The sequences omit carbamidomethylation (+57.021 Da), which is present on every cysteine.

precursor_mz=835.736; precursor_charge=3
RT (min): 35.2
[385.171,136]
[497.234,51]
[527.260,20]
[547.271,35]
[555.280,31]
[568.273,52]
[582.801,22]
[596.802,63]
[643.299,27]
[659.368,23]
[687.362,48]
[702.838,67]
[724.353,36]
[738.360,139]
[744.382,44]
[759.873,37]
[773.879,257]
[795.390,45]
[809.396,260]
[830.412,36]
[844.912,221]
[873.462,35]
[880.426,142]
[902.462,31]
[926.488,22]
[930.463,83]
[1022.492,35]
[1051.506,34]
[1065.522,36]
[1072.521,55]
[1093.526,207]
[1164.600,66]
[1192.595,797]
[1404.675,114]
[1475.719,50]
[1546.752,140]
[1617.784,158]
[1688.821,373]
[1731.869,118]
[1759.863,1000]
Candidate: AVEIHHGWYVPDAAAAAPSEAVPM(+15.99)
Confidence: 50%
Could also be: AVEIHHGWYVPDAAAAAPSEAVP(+15.99)M, probability 45%
Too few site-determining ions to place the modification firmly.
Observed mass: 2504.186 Da
Peak labels (best match): 687.362 -> b6 | 744.382 -> b7 | 930.463 -> b8 | 1093.526 -> b9 | 547.271 -> b9²⁺ | 1192.595 -> b10 | 596.802 -> b10²⁺ | 1404.675 -> b12 | 702.838 -> b12²⁺ | 1475.719 -> b13 | 738.360 -> b13²⁺ | 1546.752 -> b14 | 773.879 -> b14²⁺ | 1617.784 -> b15 | 809.396 -> b15²⁺ | 1688.821 -> b16 | 844.912 -> b16²⁺ | 1759.863 -> b17 | 880.426 -> b17²⁺ | 1072.521 -> b21²⁺ | 659.368 -> a6 | 902.462 -> a8 | 1164.600 -> a10 | 1731.869 -> a17 | 385.171 -> internal-APSE | 497.234 -> internal-PDAAAA

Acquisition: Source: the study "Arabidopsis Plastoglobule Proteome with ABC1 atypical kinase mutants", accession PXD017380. The sample is from Arabidopsis thaliana. Recorded for this sample: strain: Col-0; time: 2.5 weeks growth; medium: soil, 16 hour photoperiod. Digestion enzyme: trypsin. The instrument in this experiment was Q Exactive.